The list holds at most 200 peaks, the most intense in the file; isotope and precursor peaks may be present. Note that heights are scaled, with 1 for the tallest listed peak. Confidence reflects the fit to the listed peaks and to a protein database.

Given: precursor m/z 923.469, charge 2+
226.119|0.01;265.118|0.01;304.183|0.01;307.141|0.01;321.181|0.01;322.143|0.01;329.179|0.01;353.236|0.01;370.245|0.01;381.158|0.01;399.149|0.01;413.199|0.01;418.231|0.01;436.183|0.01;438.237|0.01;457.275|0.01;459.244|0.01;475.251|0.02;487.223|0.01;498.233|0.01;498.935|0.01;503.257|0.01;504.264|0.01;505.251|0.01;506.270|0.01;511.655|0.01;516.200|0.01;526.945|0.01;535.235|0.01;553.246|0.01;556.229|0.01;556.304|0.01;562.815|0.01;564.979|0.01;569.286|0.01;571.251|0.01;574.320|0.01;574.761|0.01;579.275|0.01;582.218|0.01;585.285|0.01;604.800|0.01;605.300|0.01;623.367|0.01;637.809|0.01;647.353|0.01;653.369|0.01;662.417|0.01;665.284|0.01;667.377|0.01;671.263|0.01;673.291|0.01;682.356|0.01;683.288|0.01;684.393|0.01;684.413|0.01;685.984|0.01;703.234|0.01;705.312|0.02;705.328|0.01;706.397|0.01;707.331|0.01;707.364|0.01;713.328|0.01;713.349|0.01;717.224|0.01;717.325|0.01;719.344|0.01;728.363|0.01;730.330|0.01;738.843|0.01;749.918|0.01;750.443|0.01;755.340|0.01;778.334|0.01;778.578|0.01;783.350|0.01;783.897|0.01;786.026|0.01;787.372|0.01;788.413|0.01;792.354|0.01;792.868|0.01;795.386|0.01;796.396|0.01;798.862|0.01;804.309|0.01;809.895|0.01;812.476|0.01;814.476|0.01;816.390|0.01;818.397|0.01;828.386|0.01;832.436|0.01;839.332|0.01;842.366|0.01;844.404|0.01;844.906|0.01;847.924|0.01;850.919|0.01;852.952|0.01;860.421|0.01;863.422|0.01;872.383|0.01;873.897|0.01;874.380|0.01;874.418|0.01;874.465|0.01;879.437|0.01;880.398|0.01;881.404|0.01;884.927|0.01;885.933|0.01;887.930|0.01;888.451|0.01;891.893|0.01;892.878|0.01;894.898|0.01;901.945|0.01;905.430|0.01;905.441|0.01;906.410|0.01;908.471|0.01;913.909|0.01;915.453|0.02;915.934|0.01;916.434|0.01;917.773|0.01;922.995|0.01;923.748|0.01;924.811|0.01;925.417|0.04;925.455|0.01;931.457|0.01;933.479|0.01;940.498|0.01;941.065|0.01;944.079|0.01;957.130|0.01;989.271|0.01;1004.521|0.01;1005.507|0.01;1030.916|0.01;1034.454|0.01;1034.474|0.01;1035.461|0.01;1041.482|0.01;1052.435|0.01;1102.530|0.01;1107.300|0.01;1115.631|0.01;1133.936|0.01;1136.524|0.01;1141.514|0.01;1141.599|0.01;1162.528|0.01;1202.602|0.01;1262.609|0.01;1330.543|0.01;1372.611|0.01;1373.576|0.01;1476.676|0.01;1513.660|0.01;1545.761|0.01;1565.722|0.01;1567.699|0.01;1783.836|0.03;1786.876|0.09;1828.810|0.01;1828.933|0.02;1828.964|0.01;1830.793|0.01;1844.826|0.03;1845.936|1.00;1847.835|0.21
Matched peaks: 503.26: y4, 705.31: y6 +SD, 818.40: y7 +I, 905.43: y8 +S, 637.81: y11²⁺ +LQQ, 1141.60: b10, 850.92: y15-NH3²⁺, 667.38: b6-H2O, 1845.94: parent, 504.26: y4 13C
Top candidate: KQ(+0.98)ISNLQQSISDAEQR
P(correct): 0.15
Next best: KQISNLQQ(+0.98)SISDAEQR - 0.10; KQISNLQ(+0.98)QSISDAEQR - 0.10; KQISN(+0.98)LQQSISDAEQR - 0.05

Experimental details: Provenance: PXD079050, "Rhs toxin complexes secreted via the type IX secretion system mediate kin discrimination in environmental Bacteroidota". The sample is from Chryseobacterium nematophagum. Conditions of this sample: material: culture supernatant (secreted proteins); genotype: wild type; time: overnight culture; extract: TCA precipitation. Digest: trypsin. Note that the instrument was timsTOF HT.